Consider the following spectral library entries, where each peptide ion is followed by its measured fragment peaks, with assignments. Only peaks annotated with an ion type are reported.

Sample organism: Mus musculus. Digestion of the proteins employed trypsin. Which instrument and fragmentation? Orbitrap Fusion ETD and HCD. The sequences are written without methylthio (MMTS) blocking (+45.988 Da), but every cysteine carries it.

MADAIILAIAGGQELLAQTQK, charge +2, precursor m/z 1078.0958
185.128 8 int AI
258.108 9 int QE
298.213 12 int AII
300.156 9 int DAI
318.112 19 b3
369.250 8 int LAIA
371.193 17 int QEL
376.219 21 y3
389.149 32 b4
413.241 9 int DAII
474.239 19 a5
484.276 12 int QELL
487.254 11 y4-NH3
502.233 51 b5
504.278 21 y4
575.315 52 y5
587.322 8 a6
615.318 36 b6
688.396 23 y6
728.402 23 b7
799.438 49 b8
801.476 15 y7
912.518 17 b9
1115.606 27 y10
1172.630 100 y11
1243.665 81 y12
1356.750 45 y13
1427.788 41 y14
1540.869 30 y15
1653.956 13 y16
Estimated confidence: 0.99

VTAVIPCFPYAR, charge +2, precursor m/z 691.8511
120.080 30 immonium F
136.075 65 immonium Y
175.119 21 y1
183.113 11 b2-H2O
201.123 17 b2
254.150 23 b3-H2O
272.160 19 b3
343.235 9 a4
371.229 12 b4
802.348 6 y6
899.392 100 y7
1012.481 16 y8
1182.588 8 y10
Estimated confidence: 0.99

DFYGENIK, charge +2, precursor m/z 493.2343
120.081 38 immonium F
129.102 21 y1-H2O
130.086 9 y1-NH3
136.076 43 immonium Y
147.113 15 y1
235.108 100 a2
245.093 4 b2-H2O
260.198 8 y2
263.104 8 b2
301.115 17 int GEN
350.137 4 int YGE
374.240 7 y3
464.180 11 int YGEN
560.306 46 y5
706.342 4 y6-NH3
723.369 47 y6
Estimated confidence: 0.99